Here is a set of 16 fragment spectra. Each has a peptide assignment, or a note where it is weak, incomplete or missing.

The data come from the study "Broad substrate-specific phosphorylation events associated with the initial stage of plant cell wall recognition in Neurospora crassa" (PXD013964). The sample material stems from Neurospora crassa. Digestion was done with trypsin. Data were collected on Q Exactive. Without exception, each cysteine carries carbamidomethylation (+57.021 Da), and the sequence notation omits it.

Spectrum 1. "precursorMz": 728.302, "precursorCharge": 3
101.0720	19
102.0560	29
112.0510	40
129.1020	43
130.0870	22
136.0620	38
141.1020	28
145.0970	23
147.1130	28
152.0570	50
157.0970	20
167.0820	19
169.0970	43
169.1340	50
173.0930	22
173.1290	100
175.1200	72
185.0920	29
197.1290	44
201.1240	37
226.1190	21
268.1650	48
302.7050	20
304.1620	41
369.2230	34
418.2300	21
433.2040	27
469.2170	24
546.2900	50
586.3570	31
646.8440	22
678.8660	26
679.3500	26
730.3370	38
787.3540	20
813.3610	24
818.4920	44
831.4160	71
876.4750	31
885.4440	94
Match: PPKAPTDDDESTTS[Phospho]DIEER, moderate; else PPKAPTDDDESTT[Phospho]SDIEER, very low; else PPKAPTDDDES[Phospho]TTSDIEER, very low
Measured neutral mass: 2181.884 Da
Fragment assignments, assuming the first: y1 at 175.1200, y4 at 546.2900, y2 at 304.1620, y6-98 at 730.3370, Imm-E at 102.0560, y3 at 433.2040, b9(2+) at 469.2170

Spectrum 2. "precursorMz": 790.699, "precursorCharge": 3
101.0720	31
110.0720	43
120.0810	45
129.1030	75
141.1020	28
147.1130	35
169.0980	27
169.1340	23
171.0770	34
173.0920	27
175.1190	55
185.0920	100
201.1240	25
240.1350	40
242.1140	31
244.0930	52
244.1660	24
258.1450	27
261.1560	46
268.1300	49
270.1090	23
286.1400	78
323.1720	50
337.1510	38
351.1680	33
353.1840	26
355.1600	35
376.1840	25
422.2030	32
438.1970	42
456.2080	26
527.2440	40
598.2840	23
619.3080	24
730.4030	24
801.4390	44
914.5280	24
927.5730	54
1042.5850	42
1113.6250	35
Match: QPSTSPAAN[Deamidated]GAATTTTTNGPT[Phospho]KSK, very low; else QPSTSPAANGAATTTTTN[Deamidated]GPT[Phospho]KSK, very low
Measured neutral mass: 2369.075 Da
Fragment assignments, assuming the first: y1-18 at 129.1030, y1 at 147.1130, a1 at 101.0720, b6 at 598.2840

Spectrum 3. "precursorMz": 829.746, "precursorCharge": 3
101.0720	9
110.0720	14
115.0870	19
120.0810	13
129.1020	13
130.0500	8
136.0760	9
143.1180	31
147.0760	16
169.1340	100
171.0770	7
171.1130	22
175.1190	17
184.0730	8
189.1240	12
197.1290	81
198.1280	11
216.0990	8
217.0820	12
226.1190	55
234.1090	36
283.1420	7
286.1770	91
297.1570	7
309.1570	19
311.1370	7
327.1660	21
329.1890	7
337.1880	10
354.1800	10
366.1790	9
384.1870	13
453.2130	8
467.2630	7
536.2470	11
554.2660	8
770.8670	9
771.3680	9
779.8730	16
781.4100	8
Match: AVNSLSTLHPVTES[Phospho]LPQTGSTPVA as its M+1 isotope, very low; else AVNSLSTLHPVTESLPQTGS[Phospho]TPVA as its M+1 isotope, very low; else AVNSLSTLHPVTESLPQTGST[Phospho]PVA as its M+1 isotope, very low; else AVNS[Phospho]LSTLHPVTESLPQTGSTPVA as its M+1 isotope, very low
Measured neutral mass: 2486.216 Da (M+1 peak)
Fragment assignments, assuming the first: y3 at 286.1770, a2 at 143.1180, b2 at 171.1130, internal PQT at 327.1660, internal PQT-18 at 309.1570, Imm-H at 110.0720, internal PQTG at 384.1870, y2 at 189.1240, b4-18 at 354.1800, Imm-Q at 101.0720, b5-18 at 467.2630

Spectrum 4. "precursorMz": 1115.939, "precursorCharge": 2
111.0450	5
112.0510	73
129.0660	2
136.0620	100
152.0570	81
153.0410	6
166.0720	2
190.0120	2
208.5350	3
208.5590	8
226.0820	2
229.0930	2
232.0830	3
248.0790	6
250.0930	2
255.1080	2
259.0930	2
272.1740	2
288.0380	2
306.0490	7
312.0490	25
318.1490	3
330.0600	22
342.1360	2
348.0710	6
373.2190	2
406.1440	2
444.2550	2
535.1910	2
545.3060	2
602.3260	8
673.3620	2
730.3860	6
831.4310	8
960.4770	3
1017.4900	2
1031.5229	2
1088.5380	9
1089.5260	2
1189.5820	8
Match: AGGNSS[Phospho]DDEETGAETGAGTARPT, low; else AGGNS[Phospho]SDDEETGAETGAGTARPT, low
Measured neutral mass: 2229.863 Da
Fragment assignments, assuming the first: y12 at 1088.5380, y6 at 602.3260, y9 at 831.4310, y13 at 1189.5820, y8 at 730.3860, y10 at 960.4770, b2 at 129.0660, y5 at 545.3060, y11 at 1031.5229, y3 at 373.2190, y7 at 673.3620, y4 at 444.2550

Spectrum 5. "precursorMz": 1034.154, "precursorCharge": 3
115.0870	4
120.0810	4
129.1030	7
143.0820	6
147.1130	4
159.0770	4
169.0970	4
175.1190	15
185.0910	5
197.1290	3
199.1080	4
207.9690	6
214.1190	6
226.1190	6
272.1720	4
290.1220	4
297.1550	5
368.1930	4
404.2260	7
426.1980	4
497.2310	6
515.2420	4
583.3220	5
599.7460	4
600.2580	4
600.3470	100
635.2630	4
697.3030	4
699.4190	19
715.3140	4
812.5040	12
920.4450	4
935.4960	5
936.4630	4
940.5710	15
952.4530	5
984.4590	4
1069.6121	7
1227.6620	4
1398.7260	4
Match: MSATGTTT[Phospho]PGAAAAAATTSGNGTEGALVPVSAAR as its M+2 isotope, low; else MSATGTT[Phospho]TPGAAAAAATTSGNGTEGALVPVSAAR as its M+2 isotope, very low; else MSATGT[Phospho]TTPGAAAAAATTSGNGTEGALVPVSAAR as its M+2 isotope, very low; else MSAT[Phospho]GTTTPGAAAAAATTSGNGTEGALVPVSAAR as its M+2 isotope, very low
Measured neutral mass: 3099.440 Da (M+2 peak)
Fragment assignments, assuming the first: y6 at 600.3470, y7 at 699.4190, y1 at 175.1190, y10 at 940.5710, y8 at 812.5040, y4 at 404.2260, y11 at 1069.6121, internal AAA at 214.1190, internal PGA at 226.1190, internal AA at 143.0820, y6-17 at 583.3220, internal PGAA at 297.1550, b3 at 290.1220, internal SA at 159.0770, internal AA-28 at 115.0870, y13 at 1227.6620, y15 at 1398.7260, internal PGAAA at 368.1930, internal VP at 197.1290

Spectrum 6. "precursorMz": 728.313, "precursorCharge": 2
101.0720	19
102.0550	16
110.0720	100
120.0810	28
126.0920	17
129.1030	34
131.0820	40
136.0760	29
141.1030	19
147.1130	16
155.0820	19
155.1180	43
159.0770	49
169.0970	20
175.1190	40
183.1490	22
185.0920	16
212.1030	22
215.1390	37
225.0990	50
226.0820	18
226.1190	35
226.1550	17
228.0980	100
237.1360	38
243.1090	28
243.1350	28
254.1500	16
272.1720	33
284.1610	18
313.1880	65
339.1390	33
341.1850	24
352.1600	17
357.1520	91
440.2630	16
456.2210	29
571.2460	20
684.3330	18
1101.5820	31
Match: SASLT[Phospho]TMLDVHSN, low; else SAS[Phospho]LTTMLDVHSN, very low; else SASLTT[Phospho]MLDVHSN, very low
Measured neutral mass: 1454.611 Da
Fragment assignments, assuming the first: Imm-H at 110.0720, b3-18 at 228.0980, y3 at 357.1520, b2 at 159.0770, a2 at 131.0820, y3-18 at 339.1390, y4 at 456.2210, b4-18 at 341.1850, y5 at 571.2460, y6 at 684.3330, internal DVH at 352.1600

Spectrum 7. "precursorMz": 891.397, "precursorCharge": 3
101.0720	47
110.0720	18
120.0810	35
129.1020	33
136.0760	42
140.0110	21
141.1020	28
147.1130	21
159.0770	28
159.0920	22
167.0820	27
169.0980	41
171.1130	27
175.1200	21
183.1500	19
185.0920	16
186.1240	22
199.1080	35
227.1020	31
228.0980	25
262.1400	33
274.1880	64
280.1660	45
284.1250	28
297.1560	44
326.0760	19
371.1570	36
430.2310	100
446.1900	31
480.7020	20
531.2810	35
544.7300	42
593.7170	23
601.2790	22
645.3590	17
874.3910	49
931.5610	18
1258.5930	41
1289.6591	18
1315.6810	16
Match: AGS[Phospho]PGSHSSSHNLLPSSLPSGDEDVR as its M+2 isotope, very low; else AGSPGS[Phospho]HSSSHNLLPSSLPSGDEDVR as its M+2 isotope, very low; else AGSPGSHSSS[Phospho]HNLLPSSLPSGDEDVR as its M+2 isotope, very low; else AGSPGSHSS[Phospho]SHNLLPSSLPSGDEDVR as its M+2 isotope, very low
Measured neutral mass: 2671.169 Da (M+2 peak)
Fragment assignments, assuming the first: y2 at 274.1880, y8 at 874.3910, a2 at 101.0720, b12-98(2+) at 544.7300, y12 at 1258.5930, b12(2+) at 593.7170, y1 at 175.1200, Imm-H at 110.0720

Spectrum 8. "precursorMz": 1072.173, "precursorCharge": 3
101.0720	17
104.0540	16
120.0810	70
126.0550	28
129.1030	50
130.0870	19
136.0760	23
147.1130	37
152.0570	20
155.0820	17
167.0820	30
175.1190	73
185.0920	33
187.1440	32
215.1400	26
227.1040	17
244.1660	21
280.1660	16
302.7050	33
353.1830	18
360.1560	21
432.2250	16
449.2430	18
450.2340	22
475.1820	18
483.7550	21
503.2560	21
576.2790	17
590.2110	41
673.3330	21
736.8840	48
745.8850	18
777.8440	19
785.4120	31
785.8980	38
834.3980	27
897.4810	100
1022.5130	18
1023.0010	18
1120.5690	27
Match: TLSSPFDDDIPSIASPPPGTPGS[Phospho]PPTVNVDR as its M+1 isotope, low; else TLSSPFDDDIPSIASPPPGT[Phospho]PGSPPTVNVDR as its M+1 isotope, very low
Measured neutral mass: 3213.497 Da (M+1 peak)
Fragment assignments, assuming the first: y8 at 897.4810, y1 at 175.1190, Imm-F at 120.0810, y15-98(2+) at 736.8840, internal PFDDD at 590.2110, internal SP at 185.0920, a2 at 187.1440, y16-98(2+) at 785.4120, internal SP-18 at 167.0820, y16(2+) at 834.3980, y11-98 at 1120.5690, b2 at 215.1400, internal PPPGT at 450.2340, internal PFD at 360.1560, y9-98(2+) at 483.7550, y4 at 503.2560, y8(2+) at 449.2430, internal ASPP at 353.1830, internal PFDD at 475.1820, internal PG at 155.0820

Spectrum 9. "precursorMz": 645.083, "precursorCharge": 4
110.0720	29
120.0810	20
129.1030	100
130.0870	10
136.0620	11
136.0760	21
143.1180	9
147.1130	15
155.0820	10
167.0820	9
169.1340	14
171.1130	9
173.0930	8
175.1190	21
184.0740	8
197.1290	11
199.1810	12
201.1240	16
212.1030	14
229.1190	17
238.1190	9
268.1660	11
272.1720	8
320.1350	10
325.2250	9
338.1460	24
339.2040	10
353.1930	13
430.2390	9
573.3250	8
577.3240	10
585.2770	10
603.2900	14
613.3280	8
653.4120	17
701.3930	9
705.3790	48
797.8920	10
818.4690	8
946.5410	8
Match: EAHPPAPNTT[Phospho]PGLAPVKIPSTTATK as its M+1 isotope, moderate; else EAHPPAPNT[Phospho]TPGLAPVKIPSTTATK as its M+1 isotope, very low
Measured neutral mass: 2576.303 Da (M+1 peak)
Fragment assignments, assuming the first: y1-18 at 129.1030, y7 at 705.3790, Imm-H at 110.0720, b3 at 338.1460, y1 at 147.1130, b6 at 603.2900, y7(2+) at 353.1930, internal PGL at 268.1660, b6-18 at 585.2770, y1-17 at 130.0870, internal PGLA at 339.2040, b3-18 at 320.1350, internal PVK at 325.2250, y8 at 818.4690, a2 at 173.0930

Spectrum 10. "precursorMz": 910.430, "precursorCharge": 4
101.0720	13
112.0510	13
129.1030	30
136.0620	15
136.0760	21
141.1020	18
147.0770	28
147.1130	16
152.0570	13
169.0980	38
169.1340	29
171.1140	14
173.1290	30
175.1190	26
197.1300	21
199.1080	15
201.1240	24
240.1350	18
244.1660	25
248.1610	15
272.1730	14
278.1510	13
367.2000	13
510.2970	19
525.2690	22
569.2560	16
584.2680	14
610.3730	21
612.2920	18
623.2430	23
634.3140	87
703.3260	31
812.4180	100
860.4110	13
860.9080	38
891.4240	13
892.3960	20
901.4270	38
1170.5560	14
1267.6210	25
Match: SLGDASAPATS[Phospho]PTPDSGSPVIAAAPAPPTAPTPNDETK as its M+2 isotope, very low; else SLGDAS[Phospho]APATSPTPDSGSPVIAAAPAPPTAPTPNDETK as its M+2 isotope, very low; else SLGDASAPATSPTPDSGS[Phospho]PVIAAAPAPPTAPTPNDETK as its M+2 isotope, very low; else SLGDASAPATSPT[Phospho]PDSGSPVIAAAPAPPTAPTPNDETK as its M+2 isotope, very low
Measured neutral mass: 3637.691 Da (M+2 peak)
Fragment assignments, assuming the first: y12(2+) at 634.3140, y8 at 901.4270, y6 at 703.3260, y1-18 at 129.1030, a2 at 173.1290, y12 at 1267.6210, b2 at 201.1240, b3-18 at 240.1350, y1 at 147.1130, y2 at 248.1610, y11 at 1170.5560, b7-18 at 584.2680, internal APPT at 367.2000

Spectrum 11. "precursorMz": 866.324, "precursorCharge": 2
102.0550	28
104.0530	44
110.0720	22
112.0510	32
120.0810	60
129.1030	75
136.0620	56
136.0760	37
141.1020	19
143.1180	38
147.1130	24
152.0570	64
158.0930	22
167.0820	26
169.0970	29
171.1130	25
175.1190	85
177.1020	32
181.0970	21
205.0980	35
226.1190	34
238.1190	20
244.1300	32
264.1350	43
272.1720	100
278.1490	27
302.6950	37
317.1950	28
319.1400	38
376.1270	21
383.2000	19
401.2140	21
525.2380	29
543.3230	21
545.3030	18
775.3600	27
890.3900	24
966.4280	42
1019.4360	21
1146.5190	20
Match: GLMS[Phospho]DEEDDDEVAAR, very high
Monoisotopic mass: 1730.6342 Da; Bonds covered: 7 of 14; Measured neutral mass: 1730.633 Da
Fragment assignments: y1 at 175.1190, Imm-M at 104.0530, a2 at 143.1180, Imm-E at 102.0550, y3 at 317.1950, y7 at 775.3600, b2 at 171.1130, y8 at 890.3900, y1-17 at 158.0930, y9 at 1019.4360, y5 at 545.3030

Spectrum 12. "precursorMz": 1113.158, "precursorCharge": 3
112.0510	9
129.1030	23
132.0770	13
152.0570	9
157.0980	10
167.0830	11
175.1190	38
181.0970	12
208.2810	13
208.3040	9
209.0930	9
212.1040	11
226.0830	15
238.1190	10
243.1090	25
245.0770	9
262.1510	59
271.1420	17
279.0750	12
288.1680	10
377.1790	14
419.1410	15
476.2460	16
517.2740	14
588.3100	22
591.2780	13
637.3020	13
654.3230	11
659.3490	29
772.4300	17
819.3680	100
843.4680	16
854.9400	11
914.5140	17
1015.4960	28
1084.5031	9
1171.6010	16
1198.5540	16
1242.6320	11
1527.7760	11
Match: GVNQPSAPS[Phospho]APNLANASGEVVNS[Phospho]PVPMDVDSR as its M+1 isotope, moderate; else GVNQPSAPSAPNLANAS[Phospho]GEVVNS[Phospho]PVPMDVDSR as its M+1 isotope, very low
Measured neutral mass: 3336.452 Da (M+1 peak)
Fragment assignments, assuming the first: y7 at 819.3680, y2 at 262.1510, y1 at 175.1190, y9 at 1015.4960, internal NQ at 243.1090, a2 at 129.1030, b3 at 271.1420, y4 at 476.2460, y11-98 at 1198.5540, y3 at 377.1790, y5 at 591.2780, b7-17 at 637.3020, b7 at 654.3230, internal PN at 212.1040, b2 at 157.0980, y10-98 at 1084.5031

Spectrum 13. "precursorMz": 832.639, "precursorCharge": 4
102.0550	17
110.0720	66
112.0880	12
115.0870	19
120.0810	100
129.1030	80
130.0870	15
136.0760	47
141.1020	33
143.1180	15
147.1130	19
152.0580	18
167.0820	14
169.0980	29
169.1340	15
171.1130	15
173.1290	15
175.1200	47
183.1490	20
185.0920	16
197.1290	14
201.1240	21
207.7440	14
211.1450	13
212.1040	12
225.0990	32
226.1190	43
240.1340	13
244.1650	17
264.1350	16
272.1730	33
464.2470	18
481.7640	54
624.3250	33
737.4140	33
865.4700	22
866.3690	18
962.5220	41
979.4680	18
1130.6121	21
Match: SHAGQNAAELPNS[Phospho]PQHDTYVPAPQLSQHPR, low; else SHAGQNAAELPNSPQHDTY[Phospho]VPAPQLSQHPR, very low; else SHAGQNAAELPNSPQHDT[Phospho]YVPAPQLSQHPR, very low
Measured neutral mass: 3326.527 Da
Fragment assignments, assuming the first: Imm-H at 110.0720, y8(2+) at 481.7640, Imm-Y at 136.0760, y1 at 175.1200, internal PQ at 226.1190, y8 at 962.5220, y5 at 624.3250, y6 at 737.4140, internal PA-28 at 141.1020, y2 at 272.1730, b2 at 225.0990, internal PA at 169.0980, y7 at 865.4700, internal LS at 201.1240, y10 at 1130.6121, internal LP-28 at 183.1490, b10 at 979.4680, Imm-E at 102.0550, internal VP-28 at 169.1340, internal LS-28 at 173.1290, internal VP at 197.1290, internal LP at 211.1450, internal PN at 212.1040, Imm-R-17 at 112.0880

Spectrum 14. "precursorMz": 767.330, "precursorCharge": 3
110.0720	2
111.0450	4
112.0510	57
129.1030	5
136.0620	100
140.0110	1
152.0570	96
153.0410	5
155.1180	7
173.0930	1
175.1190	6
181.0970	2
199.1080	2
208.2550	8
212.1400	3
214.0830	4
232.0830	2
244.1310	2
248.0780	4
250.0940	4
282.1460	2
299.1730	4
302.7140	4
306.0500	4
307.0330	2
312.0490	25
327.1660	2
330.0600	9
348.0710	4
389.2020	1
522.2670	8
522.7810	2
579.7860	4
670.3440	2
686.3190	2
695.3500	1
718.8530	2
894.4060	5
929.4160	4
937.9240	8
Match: SGS[Phospho]ISGGQNTGDDNGNAEGGLRR as its M+1 isotope, low; else S[Phospho]GSISGGQNTGDDNGNAEGGLRR as its M+1 isotope, very low
Measured neutral mass: 2298.968 Da (M+1 peak)
Fragment assignments, assuming the first: y19(2+) at 937.9240, y10(2+) at 522.2670, y1 at 175.1190, y18(2+) at 894.4060, b3-98 at 214.0830, y11(2+) at 579.7860, y19-17(2+) at 929.4160, b4-98 at 327.1660

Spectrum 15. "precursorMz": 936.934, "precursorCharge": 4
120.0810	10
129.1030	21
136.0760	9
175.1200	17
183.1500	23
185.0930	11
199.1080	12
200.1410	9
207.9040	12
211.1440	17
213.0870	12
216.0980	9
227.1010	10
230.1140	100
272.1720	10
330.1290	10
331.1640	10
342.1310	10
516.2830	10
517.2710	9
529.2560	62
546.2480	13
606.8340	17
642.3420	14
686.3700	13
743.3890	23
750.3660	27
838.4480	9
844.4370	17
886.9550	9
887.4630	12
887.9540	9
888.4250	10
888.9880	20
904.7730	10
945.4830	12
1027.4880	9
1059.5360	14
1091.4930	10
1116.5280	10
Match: LPPSAS[Phospho]PETTPPSPSPEKEDTDETINTTTLPCPR as its M+2 isotope, very low; else LPPSASPETTPPSPS[Phospho]PEKEDTDETINTTTLPCPR as its M+2 isotope, very low; else LPPSASPETT[Phospho]PPSPSPEKEDTDETINTTTLPCPR as its M+2 isotope, very low; else LPPSASPETTPPS[Phospho]PSPEKEDTDETINTTTLPCPR as its M+2 isotope, very low
Measured neutral mass: 3743.707 Da (M+2 peak)
Fragment assignments, assuming the first: y4 at 529.2560, y13-18(2+) at 750.3660, a2 at 183.1500, y6 at 743.3890, y1 at 175.1200, b2 at 211.1440, y7 at 844.4370, y9 at 1059.5360, y5 at 642.3420, y8 at 945.4830, y2 at 272.1720

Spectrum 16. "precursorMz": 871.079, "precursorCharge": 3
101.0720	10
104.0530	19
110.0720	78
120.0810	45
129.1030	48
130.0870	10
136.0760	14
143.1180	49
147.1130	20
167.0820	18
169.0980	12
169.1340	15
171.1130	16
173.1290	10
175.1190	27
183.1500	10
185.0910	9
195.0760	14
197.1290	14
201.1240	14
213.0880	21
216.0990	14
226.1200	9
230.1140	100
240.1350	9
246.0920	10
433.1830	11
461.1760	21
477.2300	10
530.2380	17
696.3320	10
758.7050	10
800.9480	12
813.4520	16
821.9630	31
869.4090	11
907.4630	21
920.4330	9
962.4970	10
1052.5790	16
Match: GIPS[Phospho]PEHPPTIVESGLSHELSHPN, low
Measured neutral mass: 2610.215 Da
Fragment assignments: y2 at 230.1140, Imm-H at 110.0720, a2 at 143.1180, y2-17 at 213.0880, y17(2+) at 907.4630, b2 at 171.1130, y6 at 696.3320